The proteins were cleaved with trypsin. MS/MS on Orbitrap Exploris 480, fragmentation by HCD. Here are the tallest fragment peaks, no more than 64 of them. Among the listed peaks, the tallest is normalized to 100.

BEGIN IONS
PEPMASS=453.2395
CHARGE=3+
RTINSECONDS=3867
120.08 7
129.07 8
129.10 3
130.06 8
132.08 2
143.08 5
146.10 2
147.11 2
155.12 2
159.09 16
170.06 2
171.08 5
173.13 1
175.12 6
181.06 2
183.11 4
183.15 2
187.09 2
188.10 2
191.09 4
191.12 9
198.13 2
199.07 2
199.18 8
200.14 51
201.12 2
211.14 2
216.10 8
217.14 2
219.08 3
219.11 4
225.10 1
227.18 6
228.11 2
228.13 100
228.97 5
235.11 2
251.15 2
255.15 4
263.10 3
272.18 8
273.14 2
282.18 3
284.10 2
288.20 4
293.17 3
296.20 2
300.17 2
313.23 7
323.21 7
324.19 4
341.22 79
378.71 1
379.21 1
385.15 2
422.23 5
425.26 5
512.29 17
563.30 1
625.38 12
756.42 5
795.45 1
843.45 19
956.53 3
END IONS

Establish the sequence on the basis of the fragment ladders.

A precursor at m/z 453.2395 with charge 3+ means a neutral mass of 1356.697 Da.

The y series is read from the C-terminus and starts from water plus a proton (19.018):
y1 175.12: +156.10 = R
y2 288.20: +113.08 = L/I
y3 425.26: +137.06 = H
y4 512.29: +87.03 = S
y5 625.38: +113.09 = L/I
y6 756.42: +131.04 = M
y7 843.45: +87.03 = S
y8 956.53: +113.08 = L/I
Delta (MH+ - last y): 401.17 = a stretch of undetermined residues

Partial sequence: (401.17 Da)LSMLSHLR. Each L may be isoleucine.

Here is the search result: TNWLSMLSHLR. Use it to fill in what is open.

Gap 401.17 -> TNW (401.170)
Its calculated mass is 1356.697 Da, and the precursor gives 1356.697.

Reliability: 99%
Assigned peaks: y_1 +R = 175.12, y_2 +L = 288.20, y_3 +H = 425.26, y_4 +S = 512.29, y_5 +L = 625.38, y_6 +M = 756.42, y_6(2+) = 378.71, y_7 +S = 843.45, y_7(2+) = 422.23, y_8 +L = 956.53, b_2 +TN = 216.10, y_9-NH3(2+) = 563.30, b_2-NH3 = 199.07, b_3-NH3 = 385.15, a_2 = 188.10, immonium W = 159.09